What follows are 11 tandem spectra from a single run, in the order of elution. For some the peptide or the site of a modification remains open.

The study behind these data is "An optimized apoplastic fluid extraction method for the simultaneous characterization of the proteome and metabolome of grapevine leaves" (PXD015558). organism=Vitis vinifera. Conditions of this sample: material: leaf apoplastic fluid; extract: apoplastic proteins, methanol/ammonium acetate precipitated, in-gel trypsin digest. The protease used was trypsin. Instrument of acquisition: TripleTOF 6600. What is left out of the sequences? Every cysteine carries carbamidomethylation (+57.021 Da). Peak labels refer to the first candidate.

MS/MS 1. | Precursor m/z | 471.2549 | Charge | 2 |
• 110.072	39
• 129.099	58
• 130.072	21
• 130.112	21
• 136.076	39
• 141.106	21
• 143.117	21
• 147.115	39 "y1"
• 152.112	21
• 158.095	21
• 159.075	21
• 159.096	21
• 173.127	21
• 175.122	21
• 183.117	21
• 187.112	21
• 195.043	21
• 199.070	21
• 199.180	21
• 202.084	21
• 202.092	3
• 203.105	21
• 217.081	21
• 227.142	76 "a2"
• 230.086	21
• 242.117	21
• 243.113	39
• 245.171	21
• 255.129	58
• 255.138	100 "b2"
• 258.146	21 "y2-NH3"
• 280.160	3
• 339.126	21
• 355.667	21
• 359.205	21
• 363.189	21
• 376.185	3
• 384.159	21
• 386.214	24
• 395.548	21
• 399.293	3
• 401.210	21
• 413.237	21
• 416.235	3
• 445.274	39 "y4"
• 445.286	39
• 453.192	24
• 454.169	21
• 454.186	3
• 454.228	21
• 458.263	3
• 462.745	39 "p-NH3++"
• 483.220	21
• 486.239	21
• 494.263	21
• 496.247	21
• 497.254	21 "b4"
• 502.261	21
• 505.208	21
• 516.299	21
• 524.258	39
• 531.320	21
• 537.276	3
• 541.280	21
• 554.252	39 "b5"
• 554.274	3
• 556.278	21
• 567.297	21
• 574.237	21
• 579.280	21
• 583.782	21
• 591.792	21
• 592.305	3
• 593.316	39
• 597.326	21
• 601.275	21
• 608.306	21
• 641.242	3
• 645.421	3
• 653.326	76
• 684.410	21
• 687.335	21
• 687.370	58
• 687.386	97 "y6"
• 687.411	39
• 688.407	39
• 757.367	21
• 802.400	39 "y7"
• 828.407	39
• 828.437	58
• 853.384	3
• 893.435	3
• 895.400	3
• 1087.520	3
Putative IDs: {"[Delta:H(2)C(2)]-IDNQGLQK": "75%"}

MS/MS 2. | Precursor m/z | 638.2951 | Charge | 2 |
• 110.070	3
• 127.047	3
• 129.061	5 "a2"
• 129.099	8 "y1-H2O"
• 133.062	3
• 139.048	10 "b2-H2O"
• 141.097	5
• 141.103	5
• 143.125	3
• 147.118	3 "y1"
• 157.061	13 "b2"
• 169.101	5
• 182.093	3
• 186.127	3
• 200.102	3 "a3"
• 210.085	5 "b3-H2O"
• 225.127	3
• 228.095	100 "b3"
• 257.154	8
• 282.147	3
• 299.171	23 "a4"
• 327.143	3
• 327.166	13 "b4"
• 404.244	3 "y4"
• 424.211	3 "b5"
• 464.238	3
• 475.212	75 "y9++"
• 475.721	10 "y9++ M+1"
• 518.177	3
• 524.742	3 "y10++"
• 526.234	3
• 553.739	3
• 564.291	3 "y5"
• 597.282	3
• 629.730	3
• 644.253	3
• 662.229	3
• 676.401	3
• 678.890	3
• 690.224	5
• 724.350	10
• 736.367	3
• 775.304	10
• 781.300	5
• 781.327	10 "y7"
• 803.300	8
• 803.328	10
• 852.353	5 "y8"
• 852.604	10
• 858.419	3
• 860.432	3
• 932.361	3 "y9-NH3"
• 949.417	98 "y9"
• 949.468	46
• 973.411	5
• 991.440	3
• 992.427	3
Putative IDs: {"[Acetyl]-GGAVPAGCCSGIK": "85%"}
Matched intensity: 67%; Bond coverage: 8 of 12; Order taken from the database: G1-G2, G7-C8, S10-I12

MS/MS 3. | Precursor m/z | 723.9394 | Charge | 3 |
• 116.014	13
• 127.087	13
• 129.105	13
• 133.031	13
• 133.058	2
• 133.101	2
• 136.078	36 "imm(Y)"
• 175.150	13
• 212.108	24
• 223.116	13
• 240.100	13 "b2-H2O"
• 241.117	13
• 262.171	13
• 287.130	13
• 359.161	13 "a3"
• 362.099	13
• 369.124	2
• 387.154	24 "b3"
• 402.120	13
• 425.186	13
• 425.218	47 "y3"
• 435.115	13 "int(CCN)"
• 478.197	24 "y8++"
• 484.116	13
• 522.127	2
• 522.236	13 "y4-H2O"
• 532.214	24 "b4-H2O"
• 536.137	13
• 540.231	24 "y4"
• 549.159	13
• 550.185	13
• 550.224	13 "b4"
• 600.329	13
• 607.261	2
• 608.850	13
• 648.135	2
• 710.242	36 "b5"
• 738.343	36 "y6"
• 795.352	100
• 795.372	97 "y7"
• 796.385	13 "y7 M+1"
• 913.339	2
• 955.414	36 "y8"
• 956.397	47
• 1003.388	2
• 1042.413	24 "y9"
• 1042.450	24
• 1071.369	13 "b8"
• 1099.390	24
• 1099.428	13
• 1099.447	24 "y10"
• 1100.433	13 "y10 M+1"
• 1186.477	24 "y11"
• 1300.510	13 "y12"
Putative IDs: {"[Acetyl]-TNEYCCNSGSCGPTDYSR": "90%"}
Matched intensity: 54%; Bond coverage: 12 of 17; Order taken from the database: T1-E3, P13-T14, Y16-R18

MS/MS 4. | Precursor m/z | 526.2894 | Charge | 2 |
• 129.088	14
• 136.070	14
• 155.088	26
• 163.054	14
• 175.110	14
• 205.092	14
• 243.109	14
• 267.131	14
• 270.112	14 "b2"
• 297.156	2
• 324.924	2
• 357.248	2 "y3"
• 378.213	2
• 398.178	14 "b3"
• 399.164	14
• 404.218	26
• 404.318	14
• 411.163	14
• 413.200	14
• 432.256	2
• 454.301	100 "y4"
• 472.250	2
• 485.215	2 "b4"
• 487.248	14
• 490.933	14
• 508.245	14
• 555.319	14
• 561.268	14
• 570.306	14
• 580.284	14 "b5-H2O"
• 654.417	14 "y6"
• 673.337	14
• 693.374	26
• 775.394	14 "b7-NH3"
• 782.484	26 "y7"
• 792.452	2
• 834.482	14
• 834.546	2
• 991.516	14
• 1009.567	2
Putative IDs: {"[Delta:H(2)C(2)]-NEQSIPPLK": "90%"}
Matched intensity: 35%; Bond coverage: 5 of 8; Order taken from the database: N1-E2, P7-K9

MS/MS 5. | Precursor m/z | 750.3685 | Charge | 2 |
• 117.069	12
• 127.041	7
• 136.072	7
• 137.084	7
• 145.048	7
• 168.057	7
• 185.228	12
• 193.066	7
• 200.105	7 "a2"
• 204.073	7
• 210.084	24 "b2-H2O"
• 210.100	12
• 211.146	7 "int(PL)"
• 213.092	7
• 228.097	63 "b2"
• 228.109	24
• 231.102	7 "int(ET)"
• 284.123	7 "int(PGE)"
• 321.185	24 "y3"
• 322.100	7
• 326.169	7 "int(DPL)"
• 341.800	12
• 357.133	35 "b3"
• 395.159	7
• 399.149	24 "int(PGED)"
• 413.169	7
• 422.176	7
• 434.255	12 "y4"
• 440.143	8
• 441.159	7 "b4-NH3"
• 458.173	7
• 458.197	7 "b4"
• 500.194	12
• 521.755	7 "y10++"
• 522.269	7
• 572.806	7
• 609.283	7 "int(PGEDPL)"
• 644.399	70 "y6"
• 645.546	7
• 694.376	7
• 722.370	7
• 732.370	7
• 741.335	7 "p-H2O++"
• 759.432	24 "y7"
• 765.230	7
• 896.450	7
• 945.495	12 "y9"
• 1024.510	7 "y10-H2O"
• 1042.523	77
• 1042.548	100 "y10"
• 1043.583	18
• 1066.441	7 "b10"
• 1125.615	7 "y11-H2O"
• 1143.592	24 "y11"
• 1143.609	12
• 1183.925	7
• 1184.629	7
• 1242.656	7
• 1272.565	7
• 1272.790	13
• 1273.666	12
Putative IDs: {"[Acetyl]-GQETPGEDPLLSSK": "85%"}
Matched intensity: 56%; Bond coverage: 8 of 13; Order taken from the database: G1-Q2, G6-E7, P9-L10, S12-K14

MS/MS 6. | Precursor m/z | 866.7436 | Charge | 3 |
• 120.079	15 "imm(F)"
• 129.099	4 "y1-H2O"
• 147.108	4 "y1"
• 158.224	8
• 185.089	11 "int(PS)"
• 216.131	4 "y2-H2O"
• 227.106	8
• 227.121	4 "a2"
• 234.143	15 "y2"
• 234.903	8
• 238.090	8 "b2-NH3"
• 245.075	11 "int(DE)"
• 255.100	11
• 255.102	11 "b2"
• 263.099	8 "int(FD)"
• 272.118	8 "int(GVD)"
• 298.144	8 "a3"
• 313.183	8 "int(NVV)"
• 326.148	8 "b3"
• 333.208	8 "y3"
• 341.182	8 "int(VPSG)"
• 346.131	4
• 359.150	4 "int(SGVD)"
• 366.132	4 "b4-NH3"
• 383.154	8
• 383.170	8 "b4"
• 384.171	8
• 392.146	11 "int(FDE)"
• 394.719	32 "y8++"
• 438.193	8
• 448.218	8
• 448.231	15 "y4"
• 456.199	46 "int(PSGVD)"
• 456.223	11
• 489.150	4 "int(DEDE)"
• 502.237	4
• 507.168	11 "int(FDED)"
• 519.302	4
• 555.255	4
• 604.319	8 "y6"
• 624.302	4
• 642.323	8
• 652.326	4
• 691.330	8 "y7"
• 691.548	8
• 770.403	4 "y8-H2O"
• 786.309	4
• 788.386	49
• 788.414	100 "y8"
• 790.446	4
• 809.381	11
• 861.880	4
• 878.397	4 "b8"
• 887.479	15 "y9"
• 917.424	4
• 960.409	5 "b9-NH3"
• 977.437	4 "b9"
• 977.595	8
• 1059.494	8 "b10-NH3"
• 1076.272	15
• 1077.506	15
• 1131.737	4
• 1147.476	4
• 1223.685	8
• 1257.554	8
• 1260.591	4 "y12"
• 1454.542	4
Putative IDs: {"[Delta:H(2)C(2)]-NNAGFPHNVVFDEDEVPSGVDVSK": "85%"}
Matched intensity: 63%; Bond coverage: 14 of 23; Order taken from the database: N1-N2, F5-N8, V10-D12, E13-E15, G19-V20

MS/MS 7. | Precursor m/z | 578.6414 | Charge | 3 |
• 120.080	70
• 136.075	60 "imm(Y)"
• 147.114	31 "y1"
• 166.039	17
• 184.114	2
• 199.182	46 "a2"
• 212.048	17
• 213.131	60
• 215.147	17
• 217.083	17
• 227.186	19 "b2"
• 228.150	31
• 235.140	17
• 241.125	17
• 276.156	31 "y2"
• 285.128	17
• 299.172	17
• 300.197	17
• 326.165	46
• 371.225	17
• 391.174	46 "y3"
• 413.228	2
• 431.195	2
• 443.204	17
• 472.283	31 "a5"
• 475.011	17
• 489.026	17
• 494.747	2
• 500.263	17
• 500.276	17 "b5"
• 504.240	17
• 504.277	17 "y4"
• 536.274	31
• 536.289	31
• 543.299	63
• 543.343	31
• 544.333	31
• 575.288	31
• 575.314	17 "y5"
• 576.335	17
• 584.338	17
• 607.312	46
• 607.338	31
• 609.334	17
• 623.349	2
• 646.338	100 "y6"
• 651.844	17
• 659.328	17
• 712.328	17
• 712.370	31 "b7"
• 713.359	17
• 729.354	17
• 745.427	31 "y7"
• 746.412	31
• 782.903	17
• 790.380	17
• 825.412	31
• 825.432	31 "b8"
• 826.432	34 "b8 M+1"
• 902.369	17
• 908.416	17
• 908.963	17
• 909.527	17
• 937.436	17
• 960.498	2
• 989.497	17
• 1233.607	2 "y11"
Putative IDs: {"ILASDPDLYVAAIDEK with an M+1 precursor": "99%"}
Matched intensity: 33%; Bond coverage: 11 of 15; Order taken from the database: A3-D5, P6-D7

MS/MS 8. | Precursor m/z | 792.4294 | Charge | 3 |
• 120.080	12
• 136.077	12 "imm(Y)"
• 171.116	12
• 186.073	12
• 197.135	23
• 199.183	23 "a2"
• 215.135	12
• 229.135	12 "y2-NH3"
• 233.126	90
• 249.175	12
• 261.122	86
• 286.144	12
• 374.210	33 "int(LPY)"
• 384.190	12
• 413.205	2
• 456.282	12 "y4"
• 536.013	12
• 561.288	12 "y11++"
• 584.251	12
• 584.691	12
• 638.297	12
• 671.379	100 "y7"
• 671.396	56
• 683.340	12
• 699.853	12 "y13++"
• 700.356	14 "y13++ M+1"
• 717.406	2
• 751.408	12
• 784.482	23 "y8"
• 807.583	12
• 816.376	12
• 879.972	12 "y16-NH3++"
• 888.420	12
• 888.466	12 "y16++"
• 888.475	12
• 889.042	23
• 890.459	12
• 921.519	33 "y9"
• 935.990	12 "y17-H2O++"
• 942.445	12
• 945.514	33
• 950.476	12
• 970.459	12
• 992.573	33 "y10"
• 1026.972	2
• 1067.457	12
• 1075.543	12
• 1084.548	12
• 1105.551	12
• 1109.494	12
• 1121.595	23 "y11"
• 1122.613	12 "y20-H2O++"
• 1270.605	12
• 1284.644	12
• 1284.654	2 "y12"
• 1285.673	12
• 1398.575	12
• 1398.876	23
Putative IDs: {"LLPYLYTLNYEAHISGAPIAR": "90%"}
Matched intensity: 36%; Bond coverage: 9 of 20; Order taken from the database: L1-L5, Y6-L8, S15-A17, P18-R21

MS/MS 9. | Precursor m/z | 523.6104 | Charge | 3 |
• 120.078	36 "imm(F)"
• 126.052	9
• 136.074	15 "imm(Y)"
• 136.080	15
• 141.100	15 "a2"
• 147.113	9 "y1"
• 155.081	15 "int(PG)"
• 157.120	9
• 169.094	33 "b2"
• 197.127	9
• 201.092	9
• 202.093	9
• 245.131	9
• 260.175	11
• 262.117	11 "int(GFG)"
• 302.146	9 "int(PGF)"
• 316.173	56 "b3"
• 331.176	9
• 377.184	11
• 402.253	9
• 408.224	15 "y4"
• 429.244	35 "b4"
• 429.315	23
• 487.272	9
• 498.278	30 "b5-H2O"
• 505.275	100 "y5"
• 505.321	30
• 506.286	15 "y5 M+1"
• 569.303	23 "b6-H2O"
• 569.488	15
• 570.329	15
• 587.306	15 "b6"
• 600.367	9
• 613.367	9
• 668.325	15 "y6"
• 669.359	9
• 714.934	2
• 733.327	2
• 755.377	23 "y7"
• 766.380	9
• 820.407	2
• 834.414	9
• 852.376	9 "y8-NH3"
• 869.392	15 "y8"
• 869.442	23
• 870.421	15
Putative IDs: {"[Delta:H(2)C(2)]-AAFLSALNSYPGFGK": "90%"}
Matched intensity: 63%; Bond coverage: 10 of 14; Order taken from the database: A1-A2, S5-A6, G12-G14

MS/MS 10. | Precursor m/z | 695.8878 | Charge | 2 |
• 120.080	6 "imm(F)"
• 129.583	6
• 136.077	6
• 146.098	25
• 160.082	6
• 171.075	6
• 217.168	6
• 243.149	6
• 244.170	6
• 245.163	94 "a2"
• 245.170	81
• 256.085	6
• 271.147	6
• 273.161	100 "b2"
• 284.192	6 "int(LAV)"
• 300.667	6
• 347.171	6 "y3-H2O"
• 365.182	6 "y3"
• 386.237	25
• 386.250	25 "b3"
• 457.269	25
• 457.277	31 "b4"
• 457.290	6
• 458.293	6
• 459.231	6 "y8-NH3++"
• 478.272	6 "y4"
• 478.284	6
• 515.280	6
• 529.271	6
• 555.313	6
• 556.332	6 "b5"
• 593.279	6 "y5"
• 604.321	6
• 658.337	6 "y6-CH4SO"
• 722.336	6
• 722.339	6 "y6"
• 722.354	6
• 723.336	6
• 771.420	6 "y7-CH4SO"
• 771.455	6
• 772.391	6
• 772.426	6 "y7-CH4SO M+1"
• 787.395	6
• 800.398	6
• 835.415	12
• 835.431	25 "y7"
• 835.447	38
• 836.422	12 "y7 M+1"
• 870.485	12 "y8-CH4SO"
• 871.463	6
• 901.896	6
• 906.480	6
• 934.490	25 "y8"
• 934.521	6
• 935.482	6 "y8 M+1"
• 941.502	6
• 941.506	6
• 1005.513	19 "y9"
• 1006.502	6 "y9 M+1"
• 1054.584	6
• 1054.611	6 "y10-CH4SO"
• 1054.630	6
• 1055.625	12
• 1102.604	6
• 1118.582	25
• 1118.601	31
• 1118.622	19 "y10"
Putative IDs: {"[Delta:H(2)C(2)]-VFLAVIEDLM[Oxidation]AK": "85%"}
Matched intensity: 49%; Bond coverage: 8 of 11; Order taken from the database: V1-F2, M10-K12

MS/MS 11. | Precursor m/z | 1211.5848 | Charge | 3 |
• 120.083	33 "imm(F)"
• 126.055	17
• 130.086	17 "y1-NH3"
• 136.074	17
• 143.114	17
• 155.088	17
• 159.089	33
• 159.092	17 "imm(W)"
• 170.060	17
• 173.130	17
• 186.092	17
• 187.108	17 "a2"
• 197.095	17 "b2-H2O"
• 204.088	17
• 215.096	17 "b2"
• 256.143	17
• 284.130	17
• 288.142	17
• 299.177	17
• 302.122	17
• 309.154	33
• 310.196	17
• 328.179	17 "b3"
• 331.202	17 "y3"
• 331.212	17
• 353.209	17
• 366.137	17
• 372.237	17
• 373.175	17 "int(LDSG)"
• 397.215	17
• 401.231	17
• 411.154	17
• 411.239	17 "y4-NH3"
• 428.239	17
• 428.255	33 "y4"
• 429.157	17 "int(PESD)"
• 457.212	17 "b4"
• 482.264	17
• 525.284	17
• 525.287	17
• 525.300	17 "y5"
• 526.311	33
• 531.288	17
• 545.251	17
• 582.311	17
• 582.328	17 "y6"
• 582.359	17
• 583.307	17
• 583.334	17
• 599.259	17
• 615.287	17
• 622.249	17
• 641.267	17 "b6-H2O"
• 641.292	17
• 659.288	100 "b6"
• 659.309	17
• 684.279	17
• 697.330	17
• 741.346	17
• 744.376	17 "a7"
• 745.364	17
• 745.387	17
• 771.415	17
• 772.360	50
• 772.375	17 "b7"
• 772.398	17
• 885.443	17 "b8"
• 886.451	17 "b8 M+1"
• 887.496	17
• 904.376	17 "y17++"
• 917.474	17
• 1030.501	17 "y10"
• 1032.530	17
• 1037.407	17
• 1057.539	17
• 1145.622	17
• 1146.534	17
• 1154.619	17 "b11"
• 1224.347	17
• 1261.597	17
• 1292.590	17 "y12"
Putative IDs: {"[Delta:H(2)C(2)]-TSIESDIIIGVLDSGIWPESDSFDDEGFGPPPSK": "40%"}